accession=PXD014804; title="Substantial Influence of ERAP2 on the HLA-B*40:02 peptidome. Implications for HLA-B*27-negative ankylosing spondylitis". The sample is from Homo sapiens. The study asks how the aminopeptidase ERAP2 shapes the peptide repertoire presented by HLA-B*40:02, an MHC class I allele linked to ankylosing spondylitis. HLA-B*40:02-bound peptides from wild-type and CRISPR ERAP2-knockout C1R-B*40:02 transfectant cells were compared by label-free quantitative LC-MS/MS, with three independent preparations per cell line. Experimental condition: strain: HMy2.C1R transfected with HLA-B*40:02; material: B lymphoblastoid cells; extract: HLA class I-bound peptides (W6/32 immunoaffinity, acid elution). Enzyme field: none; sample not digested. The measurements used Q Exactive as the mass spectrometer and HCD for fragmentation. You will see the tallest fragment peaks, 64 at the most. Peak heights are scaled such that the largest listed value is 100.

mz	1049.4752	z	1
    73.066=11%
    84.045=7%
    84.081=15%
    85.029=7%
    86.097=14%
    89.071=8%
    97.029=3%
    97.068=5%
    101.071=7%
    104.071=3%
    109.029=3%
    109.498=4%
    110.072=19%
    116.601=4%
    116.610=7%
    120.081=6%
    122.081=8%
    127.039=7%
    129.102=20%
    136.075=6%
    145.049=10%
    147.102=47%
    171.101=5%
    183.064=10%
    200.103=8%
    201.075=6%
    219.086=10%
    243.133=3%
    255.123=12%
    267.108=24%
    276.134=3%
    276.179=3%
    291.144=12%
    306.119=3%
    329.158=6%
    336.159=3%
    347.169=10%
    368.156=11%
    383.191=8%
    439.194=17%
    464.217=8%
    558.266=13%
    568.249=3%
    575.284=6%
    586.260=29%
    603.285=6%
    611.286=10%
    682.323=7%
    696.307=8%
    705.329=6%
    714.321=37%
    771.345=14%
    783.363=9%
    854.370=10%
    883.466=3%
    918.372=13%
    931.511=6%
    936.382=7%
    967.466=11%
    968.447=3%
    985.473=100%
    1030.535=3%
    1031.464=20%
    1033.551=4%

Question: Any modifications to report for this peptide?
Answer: Yes, the following: oxidation on M8.

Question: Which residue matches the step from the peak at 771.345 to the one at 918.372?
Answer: The observed gap, 147.027, agrees with the residue mass of methionine (M) with oxidation, 147.035.

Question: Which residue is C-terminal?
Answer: The residue is leucine or isoleucine (L/I).

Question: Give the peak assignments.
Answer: {"336.16": "y3", "464.22": "y4", "611.29": "y5", "682.32": "y6", "783.36": "y7", "267.11": "b2", "368.16": "b3", "439.19": "b4", "586.26": "b5", "714.32": "b6", "771.35": "b7", "918.37": "b8", "568.25": "b5-H2O", "696.31": "b6-H2O", "558.27": "a5", "985.47": "p-CH4SO", "1031.46": "p-H2O", "347.17": "internal AFQ", "84.05": "imm E-H2O", "86.10": "imm L/I", "101.07": "imm Q", "110.07": "imm H", "120.08": "imm F"}

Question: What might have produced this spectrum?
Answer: HETAFQGM(ox)L (confidence 0.99)